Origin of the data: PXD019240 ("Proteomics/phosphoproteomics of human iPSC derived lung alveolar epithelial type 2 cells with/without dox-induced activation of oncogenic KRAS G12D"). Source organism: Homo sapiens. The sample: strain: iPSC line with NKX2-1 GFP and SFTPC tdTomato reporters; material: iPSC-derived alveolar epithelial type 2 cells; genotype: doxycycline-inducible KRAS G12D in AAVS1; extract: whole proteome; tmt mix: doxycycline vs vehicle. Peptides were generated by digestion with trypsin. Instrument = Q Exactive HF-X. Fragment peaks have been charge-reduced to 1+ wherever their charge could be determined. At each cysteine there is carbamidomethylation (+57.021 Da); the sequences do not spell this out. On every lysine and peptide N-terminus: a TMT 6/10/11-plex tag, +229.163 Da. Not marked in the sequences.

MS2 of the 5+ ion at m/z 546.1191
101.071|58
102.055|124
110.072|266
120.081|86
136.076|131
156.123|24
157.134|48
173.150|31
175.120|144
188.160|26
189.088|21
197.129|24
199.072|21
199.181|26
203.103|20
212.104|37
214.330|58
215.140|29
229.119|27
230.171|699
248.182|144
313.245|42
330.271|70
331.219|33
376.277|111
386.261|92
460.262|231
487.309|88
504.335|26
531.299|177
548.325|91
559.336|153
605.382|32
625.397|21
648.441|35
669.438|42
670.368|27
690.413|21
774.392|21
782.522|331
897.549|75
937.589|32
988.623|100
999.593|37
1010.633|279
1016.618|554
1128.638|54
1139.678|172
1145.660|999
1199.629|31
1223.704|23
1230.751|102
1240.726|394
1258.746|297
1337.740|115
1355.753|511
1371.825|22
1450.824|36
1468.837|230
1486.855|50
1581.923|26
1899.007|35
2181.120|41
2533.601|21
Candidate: TEAQKELLDTELDLHKR (confidence 0.99)
Modified residues: only the fixed ones; Chemical formula: C111[13C]12H207N28[15N]3O37; Calculated mass: 2725.5583 Da; Mass error: +0.3 ppm; Bonds covered: 14 of 16; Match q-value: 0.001; Protein: RNA-binding protein 27 (RBM27, Q9P2N5); Protein positions: 896-912; Species: Homo sapiens; Observed mass: 2725.559 Da
Ions assigned:
101.071|58 (Imm-Q)
102.055|124 (Imm-E)
110.072|266 (Imm-H)
120.081|86 (?)
136.076|131 (?)
156.123|24 (?)
157.134|48 (?)
173.150|31 (?)
175.120|144 (y1)
188.160|26 (?)
189.088|21 (?)
197.129|24 (?)
199.072|21 (?)
199.181|26 (?)
203.103|20 (?)
212.104|37 (?)
214.330|58 (?)
215.140|29 (?)
229.119|27 (internal LD)
230.171|699 (tag ion)
248.182|144 (?)
313.245|42 (?)
330.271|70 (?)
331.219|33 (b1)
376.277|111 (?)
386.261|92 (?)
460.262|231 (b2)
487.309|88 (internal KE)
504.335|26 (?)
531.299|177 (b3)
548.325|91 (?)
559.336|153 (?)
605.382|32 (?)
625.397|21 (?)
648.441|35 (?)
669.438|42 (y3)
670.368|27 (?)
690.413|21 (?)
774.392|21 (?)
782.522|331 (y4)
897.549|75 (y5)
937.589|32 (?)
988.623|100 (a5)
999.593|37 (b5-NH3)
1010.633|279 (y6)
1016.618|554 (b5)
1128.638|54 (b6-NH3)
1139.678|172 (y7)
1145.660|999 (b6)
1199.629|31 (?)
1223.704|23 (y8-NH3)
1230.751|102 (a7)
1240.726|394 (y8)
1258.746|297 (b7)
1337.740|115 (y9-H2O)
1355.753|511 (y9)
1371.825|22 (b8)
1450.824|36 (y10-H2O)
1468.837|230 (y10)
1486.855|50 (b9)
1581.923|26 (y11)
1899.007|35 (?)
2181.120|41 (?)
2533.601|21 (?)